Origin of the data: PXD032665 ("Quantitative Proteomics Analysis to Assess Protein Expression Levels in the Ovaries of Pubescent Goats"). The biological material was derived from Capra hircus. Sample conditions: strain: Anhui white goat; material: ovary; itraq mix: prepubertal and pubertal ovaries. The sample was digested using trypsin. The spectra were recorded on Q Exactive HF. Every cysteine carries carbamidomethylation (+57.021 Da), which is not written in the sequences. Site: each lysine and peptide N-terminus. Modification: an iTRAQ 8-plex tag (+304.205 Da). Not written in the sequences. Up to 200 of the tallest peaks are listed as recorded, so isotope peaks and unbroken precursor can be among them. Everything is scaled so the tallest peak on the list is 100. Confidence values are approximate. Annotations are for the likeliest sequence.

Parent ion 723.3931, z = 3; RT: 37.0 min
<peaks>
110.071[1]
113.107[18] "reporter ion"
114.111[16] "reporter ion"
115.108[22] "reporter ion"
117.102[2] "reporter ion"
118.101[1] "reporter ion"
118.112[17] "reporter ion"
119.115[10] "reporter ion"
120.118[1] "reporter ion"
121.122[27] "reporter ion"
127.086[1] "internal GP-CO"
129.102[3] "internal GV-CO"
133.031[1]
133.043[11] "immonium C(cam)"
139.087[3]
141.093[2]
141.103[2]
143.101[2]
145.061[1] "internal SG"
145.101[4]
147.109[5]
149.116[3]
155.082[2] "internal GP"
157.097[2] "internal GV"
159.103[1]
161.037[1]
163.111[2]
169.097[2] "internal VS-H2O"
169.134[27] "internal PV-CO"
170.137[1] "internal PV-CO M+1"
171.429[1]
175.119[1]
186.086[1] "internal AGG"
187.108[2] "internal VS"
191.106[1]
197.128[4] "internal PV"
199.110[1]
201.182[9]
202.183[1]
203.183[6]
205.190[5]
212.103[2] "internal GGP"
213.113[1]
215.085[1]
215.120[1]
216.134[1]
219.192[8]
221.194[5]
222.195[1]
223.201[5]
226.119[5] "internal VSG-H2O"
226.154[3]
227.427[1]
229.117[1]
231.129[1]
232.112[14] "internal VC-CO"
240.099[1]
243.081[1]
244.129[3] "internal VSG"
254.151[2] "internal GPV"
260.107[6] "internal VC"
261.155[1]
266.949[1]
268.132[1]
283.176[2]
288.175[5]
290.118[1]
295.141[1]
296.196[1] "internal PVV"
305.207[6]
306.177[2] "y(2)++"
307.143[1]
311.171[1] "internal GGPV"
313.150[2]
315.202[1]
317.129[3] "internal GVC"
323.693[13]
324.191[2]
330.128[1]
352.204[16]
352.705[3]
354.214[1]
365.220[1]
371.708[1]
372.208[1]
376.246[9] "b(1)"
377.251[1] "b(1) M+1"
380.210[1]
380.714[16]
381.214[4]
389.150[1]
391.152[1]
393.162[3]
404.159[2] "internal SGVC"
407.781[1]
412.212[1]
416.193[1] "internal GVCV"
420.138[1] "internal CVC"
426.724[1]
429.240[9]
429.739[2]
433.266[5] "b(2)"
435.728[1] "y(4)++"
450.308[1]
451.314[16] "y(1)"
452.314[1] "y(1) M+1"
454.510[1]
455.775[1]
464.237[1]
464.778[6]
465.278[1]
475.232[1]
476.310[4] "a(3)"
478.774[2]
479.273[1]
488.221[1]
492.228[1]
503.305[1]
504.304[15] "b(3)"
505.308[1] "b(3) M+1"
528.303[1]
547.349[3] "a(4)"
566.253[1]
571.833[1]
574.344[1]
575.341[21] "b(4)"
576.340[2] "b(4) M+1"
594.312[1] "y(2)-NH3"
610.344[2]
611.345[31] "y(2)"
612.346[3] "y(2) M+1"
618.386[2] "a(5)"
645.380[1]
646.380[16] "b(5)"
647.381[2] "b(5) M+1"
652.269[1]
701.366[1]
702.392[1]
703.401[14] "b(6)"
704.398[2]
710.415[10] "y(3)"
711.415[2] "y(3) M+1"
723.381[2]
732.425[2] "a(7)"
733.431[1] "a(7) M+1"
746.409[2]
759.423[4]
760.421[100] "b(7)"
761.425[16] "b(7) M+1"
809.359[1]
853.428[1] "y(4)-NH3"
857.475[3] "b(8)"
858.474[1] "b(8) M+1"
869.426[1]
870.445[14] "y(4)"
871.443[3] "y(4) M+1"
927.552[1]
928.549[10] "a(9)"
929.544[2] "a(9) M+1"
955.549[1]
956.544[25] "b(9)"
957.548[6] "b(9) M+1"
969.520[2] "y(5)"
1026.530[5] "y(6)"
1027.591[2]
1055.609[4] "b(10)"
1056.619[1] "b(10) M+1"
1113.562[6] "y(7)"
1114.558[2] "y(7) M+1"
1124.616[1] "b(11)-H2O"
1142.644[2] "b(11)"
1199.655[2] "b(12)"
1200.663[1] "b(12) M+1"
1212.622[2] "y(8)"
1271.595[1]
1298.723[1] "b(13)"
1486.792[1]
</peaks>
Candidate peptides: {"AGAAAGGPVVSGVCVCK": 0.99}
PTMs: only the fixed ones | Elemental formula: C78[13C]14H158N26[15N]2O27S2 | Intensity explained: 72% | Backbone bonds with an ion: 16 of 16 | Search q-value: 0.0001 | Stretches of unproven order: none